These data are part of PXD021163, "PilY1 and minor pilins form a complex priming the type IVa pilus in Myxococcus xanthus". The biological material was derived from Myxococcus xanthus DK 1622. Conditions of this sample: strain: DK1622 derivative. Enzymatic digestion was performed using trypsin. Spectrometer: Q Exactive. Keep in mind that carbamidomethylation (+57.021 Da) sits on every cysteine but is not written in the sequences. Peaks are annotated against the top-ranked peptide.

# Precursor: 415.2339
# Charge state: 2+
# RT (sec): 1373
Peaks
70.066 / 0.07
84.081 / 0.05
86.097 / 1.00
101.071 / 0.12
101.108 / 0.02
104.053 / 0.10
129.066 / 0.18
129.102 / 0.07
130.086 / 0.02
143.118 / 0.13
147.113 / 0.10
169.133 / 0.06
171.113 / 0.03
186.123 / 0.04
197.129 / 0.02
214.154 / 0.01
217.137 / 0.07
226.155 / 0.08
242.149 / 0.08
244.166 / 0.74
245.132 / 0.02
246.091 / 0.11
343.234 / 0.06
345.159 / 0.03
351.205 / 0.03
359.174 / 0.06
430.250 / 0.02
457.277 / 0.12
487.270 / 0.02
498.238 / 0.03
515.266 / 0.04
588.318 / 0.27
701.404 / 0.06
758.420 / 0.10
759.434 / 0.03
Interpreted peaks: y1+ (147.113) | y2+ (244.166) | y3+ (343.234) | y4+ (457.277) | y5+ (588.318) | y6+ (701.404) | y6++ (351.205) | y7+ (758.420) | b2+ (129.066) | b3+ (242.149) | y1-H2O+ (129.102) | y1-NH3+ (130.086) | y2-H2O+ (226.155) | a2+ (101.071) | a3+ (214.154) | internal-GL-CO (143.118) | internal-VP-CO (169.133) | internal-GL (171.113) | internal-VP (197.129) | internal-LM-CO (217.137) | internal-LM (245.132) | internal-MN (246.091) | internal-MNV (345.159) | internal-LMN (359.174) | immonium P (70.066) | immonium K-NH3 (84.081) | immonium L/I (86.097) | immonium K (101.108) | immonium M (104.053)
Best match: AGLMNVPK
How sure: 0.99
PTMs: none
Mass error: +0.6 ppm
Share of listed intensity explained: 95%
Bond coverage: 7 of 7
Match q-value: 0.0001
Taxon: Myxococcus xanthus
Precursor neutral mass: 828.453 Da